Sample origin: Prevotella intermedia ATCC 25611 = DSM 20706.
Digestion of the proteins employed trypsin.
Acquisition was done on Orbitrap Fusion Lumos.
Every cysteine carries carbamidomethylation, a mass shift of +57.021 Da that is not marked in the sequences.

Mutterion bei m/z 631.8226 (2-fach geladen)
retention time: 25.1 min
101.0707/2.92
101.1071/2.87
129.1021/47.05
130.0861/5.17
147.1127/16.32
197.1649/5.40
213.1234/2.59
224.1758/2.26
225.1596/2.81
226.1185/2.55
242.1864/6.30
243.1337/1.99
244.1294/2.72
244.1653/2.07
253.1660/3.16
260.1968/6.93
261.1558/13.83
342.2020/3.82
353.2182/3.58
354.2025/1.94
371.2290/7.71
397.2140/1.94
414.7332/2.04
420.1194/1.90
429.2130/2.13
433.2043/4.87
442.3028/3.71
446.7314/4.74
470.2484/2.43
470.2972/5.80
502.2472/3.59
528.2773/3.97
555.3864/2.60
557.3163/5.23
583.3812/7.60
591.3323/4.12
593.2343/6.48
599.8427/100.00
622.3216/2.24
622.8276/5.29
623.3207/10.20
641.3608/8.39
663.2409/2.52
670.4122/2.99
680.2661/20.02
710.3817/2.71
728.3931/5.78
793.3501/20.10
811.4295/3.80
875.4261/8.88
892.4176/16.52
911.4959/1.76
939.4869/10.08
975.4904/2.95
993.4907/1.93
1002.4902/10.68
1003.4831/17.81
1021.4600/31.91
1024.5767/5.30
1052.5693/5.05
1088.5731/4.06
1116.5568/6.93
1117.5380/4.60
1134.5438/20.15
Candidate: KLEVLSCGDNK (confident, 99%)
Modified residues: only the fixed ones | Elemental formula: C52H91N15O19S | Error: -2.4 ppm | Intensity explained: 51% | Backbone bonds with an ion: 9 of 10 | Observed mass: 1261.631 Da
Identified fragments: a1 at 101.1071, y1-H2O at 129.1021, y1-NH3 at 130.0861, y1 at 147.1127, b2-H2O at 224.1758, b2-NH3 at 225.1596, b2 at 242.1864, internal LE at 243.1337, y2-NH3 at 244.1294, y2 at 261.1558, internal LEV at 342.2020, b3-H2O at 353.2182, b3-NH3 at 354.2025, b3 at 371.2290, internal SCGD at 420.1194, y4 at 433.2043, a4 at 442.3028, b4 at 470.2972, a5 at 555.3864, b5 at 583.3812, y5 at 593.2343, y6-NH3 at 663.2409, b6 at 670.4122, y6 at 680.2661, y7 at 793.3501, y8 at 892.4176, b9 at 1002.4902, y9 at 1021.4600, y10 at 1134.5438
Likely interfering peptide: LREEISM[+15.9949]QIK (2+), giving y2 at 260.1968, b4 at 528.2773, y5 at 622.3216, b5 at 641.3608, b6 at 728.3931, b7 at 875.4261, y8 at 993.4907, b8 at 1003.4831